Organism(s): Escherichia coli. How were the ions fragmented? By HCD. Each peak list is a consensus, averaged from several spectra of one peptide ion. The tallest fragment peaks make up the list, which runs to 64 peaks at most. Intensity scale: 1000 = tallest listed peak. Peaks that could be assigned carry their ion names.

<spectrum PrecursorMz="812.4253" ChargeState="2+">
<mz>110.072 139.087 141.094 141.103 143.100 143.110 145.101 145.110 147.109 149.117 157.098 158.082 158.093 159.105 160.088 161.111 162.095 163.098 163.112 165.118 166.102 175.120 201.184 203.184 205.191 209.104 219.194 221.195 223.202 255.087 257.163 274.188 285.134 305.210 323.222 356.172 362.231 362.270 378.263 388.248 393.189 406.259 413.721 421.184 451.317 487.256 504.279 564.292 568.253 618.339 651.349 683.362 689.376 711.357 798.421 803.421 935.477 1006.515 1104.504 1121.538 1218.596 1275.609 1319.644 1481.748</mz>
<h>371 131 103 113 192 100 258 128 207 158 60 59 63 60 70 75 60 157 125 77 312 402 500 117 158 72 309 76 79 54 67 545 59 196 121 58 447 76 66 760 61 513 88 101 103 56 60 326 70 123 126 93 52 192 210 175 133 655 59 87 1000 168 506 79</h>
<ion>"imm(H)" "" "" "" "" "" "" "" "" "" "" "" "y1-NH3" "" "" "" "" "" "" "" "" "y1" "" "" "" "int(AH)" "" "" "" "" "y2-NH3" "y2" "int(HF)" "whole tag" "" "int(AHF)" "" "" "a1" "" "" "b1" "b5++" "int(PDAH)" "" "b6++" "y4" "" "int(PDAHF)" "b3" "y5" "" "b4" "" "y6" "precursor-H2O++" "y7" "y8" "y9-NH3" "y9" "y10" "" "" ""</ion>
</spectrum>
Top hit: [+304.2054]-TPDAHFFTEVR - 99%
Calculated monoisotopic mass: 1622.8360 Da
Intensity explained: 45%